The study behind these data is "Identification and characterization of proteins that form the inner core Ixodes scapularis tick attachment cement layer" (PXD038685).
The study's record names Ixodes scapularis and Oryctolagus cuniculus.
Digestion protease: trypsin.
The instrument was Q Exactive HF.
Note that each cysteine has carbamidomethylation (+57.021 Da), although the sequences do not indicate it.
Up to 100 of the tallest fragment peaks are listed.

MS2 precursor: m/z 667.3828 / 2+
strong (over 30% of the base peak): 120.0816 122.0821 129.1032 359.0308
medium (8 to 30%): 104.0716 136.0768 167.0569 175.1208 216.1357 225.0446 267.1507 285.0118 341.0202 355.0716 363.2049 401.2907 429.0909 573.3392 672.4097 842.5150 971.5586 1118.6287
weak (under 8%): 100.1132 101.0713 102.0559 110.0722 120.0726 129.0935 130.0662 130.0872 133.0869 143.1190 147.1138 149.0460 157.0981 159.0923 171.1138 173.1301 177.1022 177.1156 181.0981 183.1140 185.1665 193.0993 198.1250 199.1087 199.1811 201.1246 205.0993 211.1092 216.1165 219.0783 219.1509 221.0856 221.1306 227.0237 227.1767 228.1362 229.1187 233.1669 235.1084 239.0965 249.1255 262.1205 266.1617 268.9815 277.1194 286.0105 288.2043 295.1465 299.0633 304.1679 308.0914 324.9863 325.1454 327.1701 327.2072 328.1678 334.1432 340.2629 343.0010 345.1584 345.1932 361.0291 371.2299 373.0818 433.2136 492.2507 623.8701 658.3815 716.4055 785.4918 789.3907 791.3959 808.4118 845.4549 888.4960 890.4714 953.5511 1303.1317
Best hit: SKFEGLVGDLIR, probability 0.99
Elemental formula: C60H100N16O18
Explained intensity: 31%
Order not shown by the fragments: G8-D9
Annotated peaks: [(120.0816, "Imm-F"), (1118.6287, "y10"), (842.5150, "y8"), (216.1357, "b2"), (971.5586, "y9"), (672.4097, "y6"), (573.3392, "y5"), (363.2049, "b3"), (401.2907, "y3"), (175.1208, "y1"), (345.1932, "b3-H2O"), (288.2043, "y2"), (492.2507, "b4"), (785.4918, "y7"), (334.1432, "int. FEG"), (623.8701, "y11²⁺"), (199.1087, "b2-NH3"), (198.1250, "b2-H2O"), (102.0559, "Imm-E"), (953.5511, "y9-H2O"), (658.3815, "precursor-H2O²⁺"), (327.2072, "int. GLVG")]